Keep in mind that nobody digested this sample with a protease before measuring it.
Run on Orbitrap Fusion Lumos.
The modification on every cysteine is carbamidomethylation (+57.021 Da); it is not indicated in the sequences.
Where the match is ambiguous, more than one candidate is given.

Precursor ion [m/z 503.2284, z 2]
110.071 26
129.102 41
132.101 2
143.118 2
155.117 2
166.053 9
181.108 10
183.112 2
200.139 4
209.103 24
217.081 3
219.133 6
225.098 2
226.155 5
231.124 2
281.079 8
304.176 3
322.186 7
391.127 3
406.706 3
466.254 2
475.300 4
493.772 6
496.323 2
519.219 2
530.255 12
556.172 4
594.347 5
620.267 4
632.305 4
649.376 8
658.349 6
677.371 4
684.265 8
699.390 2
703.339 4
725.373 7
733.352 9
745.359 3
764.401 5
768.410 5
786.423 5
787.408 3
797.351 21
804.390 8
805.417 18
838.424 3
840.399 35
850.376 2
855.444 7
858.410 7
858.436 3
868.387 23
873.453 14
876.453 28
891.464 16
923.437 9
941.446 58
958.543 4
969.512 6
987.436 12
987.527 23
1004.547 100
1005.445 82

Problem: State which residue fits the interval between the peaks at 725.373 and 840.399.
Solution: The spacing of 115.026 matches aspartate (D), whose residue mass is 115.027.

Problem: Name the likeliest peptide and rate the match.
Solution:
1. HAIKSGMDM(+15.99): 0.99

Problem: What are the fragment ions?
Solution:
166.05  y1
281.08  y2
556.17  y5
684.27  y6
797.35  y7
868.39  y8
209.10  b2
322.19  b3
725.37  b7
840.40  b8
217.08  y2-64
620.27  y6-64
733.35  y7-64
804.39  y8-64
850.38  y8-18
304.18  b3-18
181.11  a2
1005.45  p
391.13  int SGMD
110.07  immonium H

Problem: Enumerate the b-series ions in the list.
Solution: b2, b3, b7 and b8.

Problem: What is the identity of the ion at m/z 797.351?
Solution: Identity of m/z 797.351: y7 - the last 7 residues (IKSGMDM), charge 1+.

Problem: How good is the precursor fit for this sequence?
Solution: Since the calculated m/z is 503.2282, the error works out to +0.3 ppm.

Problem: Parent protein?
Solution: Methionine synthase (MTR, Q99707, Homo sapiens), residues 601 to 609.